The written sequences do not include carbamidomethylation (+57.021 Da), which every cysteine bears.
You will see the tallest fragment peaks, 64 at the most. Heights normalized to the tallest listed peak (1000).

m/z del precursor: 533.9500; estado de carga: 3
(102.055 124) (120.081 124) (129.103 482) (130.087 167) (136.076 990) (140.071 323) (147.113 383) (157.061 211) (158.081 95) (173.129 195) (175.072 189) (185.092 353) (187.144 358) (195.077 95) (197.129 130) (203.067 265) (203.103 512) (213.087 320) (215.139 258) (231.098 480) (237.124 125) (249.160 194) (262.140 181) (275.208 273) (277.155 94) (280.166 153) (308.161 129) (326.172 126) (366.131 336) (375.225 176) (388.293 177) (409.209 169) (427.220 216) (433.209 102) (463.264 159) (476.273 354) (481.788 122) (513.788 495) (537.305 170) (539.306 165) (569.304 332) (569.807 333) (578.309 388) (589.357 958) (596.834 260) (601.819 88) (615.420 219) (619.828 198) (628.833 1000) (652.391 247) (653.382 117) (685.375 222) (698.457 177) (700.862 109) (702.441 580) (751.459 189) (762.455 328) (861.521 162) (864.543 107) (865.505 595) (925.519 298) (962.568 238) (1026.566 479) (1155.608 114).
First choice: ETLTETYM[Oxidation]NLLKK
Est. probability: 99%
Other candidates: -
Modified residues: oxidation on M8; Chemical formula: C70H118N16O24S; Calculated mass: 1598.8226 Da; Cleavages seen: 10 of 12; Measured neutral mass: 1598.828 Da
Assigned peaks: 102.055: a1 | 129.103: y1-H2O | 130.087: y1-NH3 | 136.076: immonium Y | 147.113: y1 | 187.144: int(TL-CO) | 197.129: int(TL-H2O) | 203.103: a2 | 213.087: b2-H2O | 215.139: int(TL) | 231.098: b2 | 275.208: y2 | 326.172: b3-H2O | 388.293: y3 | 427.220: b4-H2O | 463.264: y7++ | 481.788: y8-CH4SO++ | 513.788: y8++ | 569.304: y9-H2O++ | 569.807: y9-H2O++ M+1 | 578.309: y9++ | 596.834: y10-CH4SO++ | 615.420: y5 | 619.828: y10-H2O++ | 628.833: y10++ | 653.382: y11-CH4SO++ | 685.375: y11++ | 698.457: y6-CH4SO | 762.455: y6 | 861.521: y7-CH4SO | 925.519: y7 | 962.568: y8-CH4SO | 1026.566: y8 | 1155.608: y9

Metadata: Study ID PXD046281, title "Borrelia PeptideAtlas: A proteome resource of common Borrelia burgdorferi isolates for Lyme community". In terms of species, the sample is from Borreliella burgdorferi. Experimental condition: run type: fraction series; strain: B31-5A4; extract: total proteome, high pH reversed-phase fractionation; fraction: fraction 11.